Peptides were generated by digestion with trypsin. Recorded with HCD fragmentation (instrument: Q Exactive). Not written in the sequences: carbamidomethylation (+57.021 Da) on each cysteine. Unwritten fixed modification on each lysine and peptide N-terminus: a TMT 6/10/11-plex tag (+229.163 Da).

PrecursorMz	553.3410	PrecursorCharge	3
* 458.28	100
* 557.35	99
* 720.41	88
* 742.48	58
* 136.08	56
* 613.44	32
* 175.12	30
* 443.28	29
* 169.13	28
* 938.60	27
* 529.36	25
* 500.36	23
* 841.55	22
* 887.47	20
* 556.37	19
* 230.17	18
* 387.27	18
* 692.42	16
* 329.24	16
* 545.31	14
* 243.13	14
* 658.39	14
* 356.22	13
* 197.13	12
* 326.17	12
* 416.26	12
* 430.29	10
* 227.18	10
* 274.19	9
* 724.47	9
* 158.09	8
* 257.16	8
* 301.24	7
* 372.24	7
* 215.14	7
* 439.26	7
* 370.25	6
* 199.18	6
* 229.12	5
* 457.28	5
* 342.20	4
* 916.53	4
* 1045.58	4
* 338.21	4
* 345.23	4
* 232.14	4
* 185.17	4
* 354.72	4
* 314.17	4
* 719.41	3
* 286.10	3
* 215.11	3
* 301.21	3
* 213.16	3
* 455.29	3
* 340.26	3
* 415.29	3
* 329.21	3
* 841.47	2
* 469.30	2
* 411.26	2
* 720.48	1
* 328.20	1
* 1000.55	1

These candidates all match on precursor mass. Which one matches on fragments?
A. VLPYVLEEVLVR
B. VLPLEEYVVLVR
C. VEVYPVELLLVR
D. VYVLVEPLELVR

(C)

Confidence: near certain, 99%
Annotation: 175.12: y1 | 274.19: y2 | 387.27: y3 | 500.36: y4 | 613.44: y5 | 742.48: y6 | 841.55: y7 | 938.60: y8 | 329.24: b1 | 458.28: b2 | 557.35: b3 | 720.41: b4 | 916.53: b6 | 1045.58: b7 | 158.09: y1-NH3 | 257.16: y2-NH3 | 370.25: y3-NH3 | 724.47: y6-H2O | 301.24: a1 | 430.29: a2 | 529.36: a3 | 692.42: a4 | 169.13: internal PV-CO | 185.17: internal LV-CO | 197.13: internal PV | 199.18: internal LL-CO | 213.16: internal LV | 215.14: internal EL-CO | 227.18: internal LL | 229.12: internal EV | 243.13: internal EL | 326.17: internal PVE | 338.21: internal ELL-H2O | 340.26: internal LLL | 342.20: internal VEL | 356.22: internal ELL | 439.26: internal PVEL | 455.29: internal VELL | 469.30: internal ELLL | 136.08: immonium Y | 230.17: tag ion